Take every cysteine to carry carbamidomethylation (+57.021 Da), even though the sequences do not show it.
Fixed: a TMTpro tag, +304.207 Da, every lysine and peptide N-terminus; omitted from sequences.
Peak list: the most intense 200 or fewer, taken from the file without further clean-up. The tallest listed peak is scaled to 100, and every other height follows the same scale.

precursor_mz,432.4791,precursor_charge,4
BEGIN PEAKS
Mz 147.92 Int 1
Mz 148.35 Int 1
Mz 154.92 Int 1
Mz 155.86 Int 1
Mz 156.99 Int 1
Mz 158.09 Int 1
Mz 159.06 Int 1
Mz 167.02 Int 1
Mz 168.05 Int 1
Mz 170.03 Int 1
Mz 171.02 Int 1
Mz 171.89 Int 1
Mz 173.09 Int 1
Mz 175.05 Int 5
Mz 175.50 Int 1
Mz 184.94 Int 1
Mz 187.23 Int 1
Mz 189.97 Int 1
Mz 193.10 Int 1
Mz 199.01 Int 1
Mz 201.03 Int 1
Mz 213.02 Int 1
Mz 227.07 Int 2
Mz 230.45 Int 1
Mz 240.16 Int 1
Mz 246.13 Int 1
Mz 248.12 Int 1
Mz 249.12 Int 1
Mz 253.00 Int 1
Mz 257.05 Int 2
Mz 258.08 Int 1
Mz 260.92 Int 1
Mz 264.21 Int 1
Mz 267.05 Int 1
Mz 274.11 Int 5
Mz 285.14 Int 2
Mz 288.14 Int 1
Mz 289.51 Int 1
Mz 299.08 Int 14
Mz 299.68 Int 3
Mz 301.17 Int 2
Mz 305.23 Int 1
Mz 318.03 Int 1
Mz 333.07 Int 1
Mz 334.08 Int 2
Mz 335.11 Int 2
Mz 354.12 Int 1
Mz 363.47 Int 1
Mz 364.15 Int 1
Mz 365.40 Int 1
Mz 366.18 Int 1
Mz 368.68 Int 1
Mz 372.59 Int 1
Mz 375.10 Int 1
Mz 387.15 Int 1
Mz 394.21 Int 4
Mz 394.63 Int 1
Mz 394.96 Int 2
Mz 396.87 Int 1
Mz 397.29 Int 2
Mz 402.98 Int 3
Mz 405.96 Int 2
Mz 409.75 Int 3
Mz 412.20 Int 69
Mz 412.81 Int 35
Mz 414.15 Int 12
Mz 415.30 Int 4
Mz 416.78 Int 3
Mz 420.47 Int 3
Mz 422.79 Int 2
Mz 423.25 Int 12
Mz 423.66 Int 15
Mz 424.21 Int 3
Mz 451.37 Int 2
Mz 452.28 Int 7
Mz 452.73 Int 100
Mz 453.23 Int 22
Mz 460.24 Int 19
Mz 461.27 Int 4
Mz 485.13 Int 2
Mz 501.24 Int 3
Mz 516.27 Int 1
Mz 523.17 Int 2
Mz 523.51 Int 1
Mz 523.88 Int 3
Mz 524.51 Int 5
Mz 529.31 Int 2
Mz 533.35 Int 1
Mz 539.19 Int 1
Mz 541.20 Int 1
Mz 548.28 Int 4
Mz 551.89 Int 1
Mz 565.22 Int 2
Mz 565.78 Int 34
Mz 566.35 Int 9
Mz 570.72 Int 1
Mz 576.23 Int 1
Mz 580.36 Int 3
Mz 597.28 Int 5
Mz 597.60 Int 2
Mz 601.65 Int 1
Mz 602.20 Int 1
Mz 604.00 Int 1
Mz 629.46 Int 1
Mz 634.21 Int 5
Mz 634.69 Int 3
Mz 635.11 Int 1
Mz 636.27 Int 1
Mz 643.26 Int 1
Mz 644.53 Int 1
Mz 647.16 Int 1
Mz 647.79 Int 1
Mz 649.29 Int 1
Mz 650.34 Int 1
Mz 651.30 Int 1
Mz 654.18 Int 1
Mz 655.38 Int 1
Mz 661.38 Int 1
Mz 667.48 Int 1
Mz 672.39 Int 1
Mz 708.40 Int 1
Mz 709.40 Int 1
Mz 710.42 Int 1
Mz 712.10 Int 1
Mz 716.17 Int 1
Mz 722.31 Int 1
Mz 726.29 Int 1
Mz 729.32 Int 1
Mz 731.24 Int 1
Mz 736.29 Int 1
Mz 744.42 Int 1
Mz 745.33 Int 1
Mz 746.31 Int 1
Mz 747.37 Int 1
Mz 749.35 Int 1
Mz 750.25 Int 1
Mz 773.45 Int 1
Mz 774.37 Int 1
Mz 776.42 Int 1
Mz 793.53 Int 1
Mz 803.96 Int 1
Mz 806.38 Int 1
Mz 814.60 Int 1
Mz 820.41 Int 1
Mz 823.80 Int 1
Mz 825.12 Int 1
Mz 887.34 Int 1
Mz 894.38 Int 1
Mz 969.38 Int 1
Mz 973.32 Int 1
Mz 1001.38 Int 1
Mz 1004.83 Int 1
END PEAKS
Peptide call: EQARDPEHWVR (confidence 99%)
Modified residues: only the fixed ones
Calculated monoisotopic mass: 1725.8872 Da
Error: +0.1 ppm
Intensity explained: 55%
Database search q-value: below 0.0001
Protein: Malonyl CoA-acyl carrier protein transacylase (KY5_7338, A0A291QLG2)
Residues: 812-822
Organism: Streptomyces formicae
Measured neutral mass: 1725.887 Da
Order taken from the database: E1-D5
Marked peaks: [(175.05, "y1"), (257.05, "y2-NH3"), (274.11, "y2"), (299.08, "y4^2"), (412.20, "y6^2"), (423.66, "b8^3"), (452.73, "b5^2"), (460.24, "y3"), (461.27, "y3 isotope"), (501.24, "b6^2"), (565.78, "b7^2"), (597.28, "y4"), (634.21, "b8^2")]

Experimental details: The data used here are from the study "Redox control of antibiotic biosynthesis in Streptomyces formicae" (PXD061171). Organism(s): Streptomyces formicae. Recorded for this sample: material: whole-cell biomass; medium: SFM agar; time: 5 days growth. The digest was prepared with trypsin. These are CID spectra acquired on Orbitrap Eclipse. Expect fragment mass errors of up to 0.5 m/z.